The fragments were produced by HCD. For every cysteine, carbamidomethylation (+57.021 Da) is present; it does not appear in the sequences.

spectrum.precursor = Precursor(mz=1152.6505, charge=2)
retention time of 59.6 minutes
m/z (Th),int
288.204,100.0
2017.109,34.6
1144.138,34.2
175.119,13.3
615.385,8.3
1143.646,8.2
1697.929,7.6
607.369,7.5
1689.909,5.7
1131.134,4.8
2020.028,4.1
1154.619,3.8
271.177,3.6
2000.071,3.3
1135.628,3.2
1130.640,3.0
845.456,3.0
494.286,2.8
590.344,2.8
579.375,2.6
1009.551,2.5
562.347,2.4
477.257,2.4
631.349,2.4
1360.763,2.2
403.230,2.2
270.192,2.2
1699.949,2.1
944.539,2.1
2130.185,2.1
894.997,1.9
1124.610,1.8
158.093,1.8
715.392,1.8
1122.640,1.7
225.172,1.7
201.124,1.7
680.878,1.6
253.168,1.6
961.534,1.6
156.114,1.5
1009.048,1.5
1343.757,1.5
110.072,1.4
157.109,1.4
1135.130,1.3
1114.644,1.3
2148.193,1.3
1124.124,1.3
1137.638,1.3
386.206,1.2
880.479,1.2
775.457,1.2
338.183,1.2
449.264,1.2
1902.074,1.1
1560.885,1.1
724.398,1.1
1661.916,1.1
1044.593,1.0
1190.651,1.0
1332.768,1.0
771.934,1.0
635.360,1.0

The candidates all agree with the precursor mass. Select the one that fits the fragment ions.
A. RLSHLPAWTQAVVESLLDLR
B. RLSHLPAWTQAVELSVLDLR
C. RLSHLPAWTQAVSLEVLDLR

Choice C (RLSHLPAWTQAVSLEVLDLR).

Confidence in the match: very strong, 99%
Explained peaks:
| m/z | ion |
|---|---|
| 110.072 | imm H |
| 157.109 | y1-H2O |
| 158.093 | y1-NH3 |
| 175.119 | y1 |
| 201.124 | internal-LS |
| 253.168 | b2-NH3 |
| 270.192 | b2 |
| 271.177 | y2-NH3 |
| 288.204 | y2 |
| 338.183 | internal-LSH |
| 386.206 | y3-NH3 |
| 403.230 | y3 |
| 477.257 | b4-NH3 |
| 494.286 | b4 |
| 579.375 | a5 |
| 590.344 | b5-NH3 |
| 607.369 | b5 |
| 615.385 | y5 |
| 631.349 | b11++ |
| 680.878 | b12++ |
| 715.392 | b13-H2O++ |
| 724.398 | b13++ |
| 771.934 | b14-H2O++ |
| 775.457 | b7 |
| 845.456 | b15++ |
| 894.997 | b16++ |
| 944.539 | y8 |
| 961.534 | b8 |
| 1009.048 | b18++ |
| 1009.551 | y18-NH3++ |
| 1044.593 | b9-H2O |
| 1114.644 | y10 |
| 1143.646 | prec-H2O++ |
| 1144.138 | prec-NH3++ |
| 1190.651 | b10 |
| 1343.757 | y12 |
| 1360.763 | b12 |
| 1560.885 | b14 |
| 1661.916 | a15 |
| 1689.909 | b15 |
| 1697.929 | y15 |
| 1902.074 | b17 |
| 2000.071 | b18-NH3 |
| 2017.109 | b18 |
| 2130.185 | b19 |
| 2148.193 | y19 |